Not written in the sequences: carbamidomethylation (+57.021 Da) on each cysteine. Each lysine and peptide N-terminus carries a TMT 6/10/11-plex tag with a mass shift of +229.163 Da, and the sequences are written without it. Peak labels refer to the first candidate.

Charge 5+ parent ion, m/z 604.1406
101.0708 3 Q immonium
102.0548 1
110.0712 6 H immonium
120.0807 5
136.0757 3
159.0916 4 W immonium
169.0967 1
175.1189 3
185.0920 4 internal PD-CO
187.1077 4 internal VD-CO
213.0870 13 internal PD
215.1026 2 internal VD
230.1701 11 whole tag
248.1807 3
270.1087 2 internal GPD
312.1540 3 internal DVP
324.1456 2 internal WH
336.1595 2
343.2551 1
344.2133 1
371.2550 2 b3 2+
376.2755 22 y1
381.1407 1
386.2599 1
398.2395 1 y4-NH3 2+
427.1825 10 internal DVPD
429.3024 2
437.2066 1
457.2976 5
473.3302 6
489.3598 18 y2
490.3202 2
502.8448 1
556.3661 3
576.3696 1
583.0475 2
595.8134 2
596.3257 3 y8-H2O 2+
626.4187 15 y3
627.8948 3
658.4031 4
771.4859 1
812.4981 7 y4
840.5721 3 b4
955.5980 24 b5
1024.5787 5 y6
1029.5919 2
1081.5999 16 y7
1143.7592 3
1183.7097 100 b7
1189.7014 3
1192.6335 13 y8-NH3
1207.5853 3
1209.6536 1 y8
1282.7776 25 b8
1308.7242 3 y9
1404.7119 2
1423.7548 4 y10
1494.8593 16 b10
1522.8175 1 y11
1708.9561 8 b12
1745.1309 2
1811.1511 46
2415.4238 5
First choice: GPKVDIDVPDVDVQGPDWHLK (confidence 99%)
Molecular formula: C129[13C]12H221N30[15N]3O39 | Calculated mass: 3015.6638 Da | Share of listed intensity explained: 75% | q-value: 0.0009 | Protein's organism: Homo sapiens

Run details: Biological source: Homo sapiens. Sample details: material: esophageal biopsy; multiplexed: Barrett's esophagus, paired adjacent normal and non-Barrett's control biopsies. Proteins were cut into peptides with trypsin. The mass spectrometer used for acquisition was Q Exactive HF-X. Charge deconvolution was applied to those fragments whose charge was readable.